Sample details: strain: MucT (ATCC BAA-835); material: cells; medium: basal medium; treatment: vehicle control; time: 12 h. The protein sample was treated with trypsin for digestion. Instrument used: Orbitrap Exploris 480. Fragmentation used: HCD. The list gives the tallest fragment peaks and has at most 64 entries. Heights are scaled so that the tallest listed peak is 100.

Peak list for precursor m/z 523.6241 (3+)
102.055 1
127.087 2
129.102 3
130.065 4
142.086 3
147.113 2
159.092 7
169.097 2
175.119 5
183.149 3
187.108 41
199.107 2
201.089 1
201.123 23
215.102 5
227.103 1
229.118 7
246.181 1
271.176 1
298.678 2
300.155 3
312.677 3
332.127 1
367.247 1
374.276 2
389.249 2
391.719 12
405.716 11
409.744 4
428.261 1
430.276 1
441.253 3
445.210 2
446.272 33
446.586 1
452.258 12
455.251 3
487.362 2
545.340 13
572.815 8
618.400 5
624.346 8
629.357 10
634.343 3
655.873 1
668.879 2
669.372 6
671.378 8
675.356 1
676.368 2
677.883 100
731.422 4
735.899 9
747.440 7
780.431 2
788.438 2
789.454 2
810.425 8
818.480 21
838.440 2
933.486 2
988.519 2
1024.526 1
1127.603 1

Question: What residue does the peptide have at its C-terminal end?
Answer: Arginine (R).

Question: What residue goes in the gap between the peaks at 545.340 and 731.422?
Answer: The residue matching the gap of 186.082 is tryptophan (W), residue mass 186.079.

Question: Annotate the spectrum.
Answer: {"y11^2": 677.883, "a2": 187.108, "y4": 446.272, "y5": 545.340, "y11^3": 452.258, "y10^2": 629.357, "PIRQE internal": 624.346, "y9^2": 572.815, "PIRQEW internal": 810.425, "imm. W": 159.092, "y11-NH3^2": 669.372, "b2": 215.102, "y1": 175.119, "y6": 731.422, "y11-H2O^2": 668.879, "b7": 838.440, "y3": 389.249, "y8": 988.519, "PIR internal": 367.247, "b8": 1024.526, "y2-NH3": 271.176, "y4-H2O": 428.261, "imm. E": 102.055, "y9-NH3": 1127.603}

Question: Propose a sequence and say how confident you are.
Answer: DVPIRQEWVGTLR, near certain
Probably mixed in: DIAEMLKVK (2+, m/z 523.80): y1 147.113, b2 229.118, y2 246.181, b3 300.155, y3 374.276, y4 487.362, y5 618.400, y6 747.440, y7 818.480